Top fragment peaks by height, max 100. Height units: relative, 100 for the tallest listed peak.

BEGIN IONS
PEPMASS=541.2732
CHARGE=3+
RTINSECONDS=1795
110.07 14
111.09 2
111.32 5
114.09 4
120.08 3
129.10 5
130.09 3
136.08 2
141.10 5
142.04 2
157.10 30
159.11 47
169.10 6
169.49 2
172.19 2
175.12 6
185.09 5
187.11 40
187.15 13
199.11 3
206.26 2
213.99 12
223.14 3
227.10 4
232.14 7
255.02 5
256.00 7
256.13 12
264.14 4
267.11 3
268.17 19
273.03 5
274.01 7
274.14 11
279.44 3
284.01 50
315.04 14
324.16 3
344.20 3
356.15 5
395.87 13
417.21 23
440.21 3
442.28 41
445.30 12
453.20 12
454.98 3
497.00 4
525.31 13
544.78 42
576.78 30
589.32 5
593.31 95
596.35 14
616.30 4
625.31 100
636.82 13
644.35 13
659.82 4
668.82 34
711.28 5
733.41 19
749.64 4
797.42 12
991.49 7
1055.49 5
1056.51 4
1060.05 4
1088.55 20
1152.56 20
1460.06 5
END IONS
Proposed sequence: VSVSPPEEHAM(+15.99)PIGR (0.99)
Precursor mass error: +2.9 ppm
Share of listed intensity explained: 73%
From protein: Transcription factor ETV6 (ETV6, P41212)
Position in protein: 320-334
Peaks accounted for:
m/z 110.07: imm(H)
m/z 157.10: int. SP-CO
m/z 159.11: a2
m/z 169.10: b2-H2O
m/z 175.12: y1
m/z 185.09: int. SP
m/z 187.11: b2
m/z 199.11: int. PE-CO
m/z 227.10: int. PE
m/z 232.14: y2
m/z 256.13: int. SVS-H2O
m/z 267.11: int. EH
m/z 268.17: b3-H2O
m/z 274.14: int. SVS
m/z 324.16: int. PPE
m/z 356.15: int. PEE
m/z 442.28: y4
m/z 453.20: int. PPEE
m/z 525.31: y5-CH4SO
m/z 544.78: y10-CH4SO++
m/z 576.78: y10++
m/z 589.32: y5
m/z 593.31: y11-CH4SO++
m/z 596.35: y6-CH4SO
m/z 616.30: y11-H2O++
m/z 625.31: y11++
m/z 636.82: y12-CH4SO++
m/z 659.82: y12-H2O++
m/z 668.82: y12++
m/z 711.28: int. PEEHAM(+15.99)
m/z 733.41: y7-CH4SO
m/z 797.42: y7
m/z 1088.55: y10-CH4SO
m/z 1152.56: y10

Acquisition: The specimen is from Homo sapiens. Fragment ions were generated by HCD.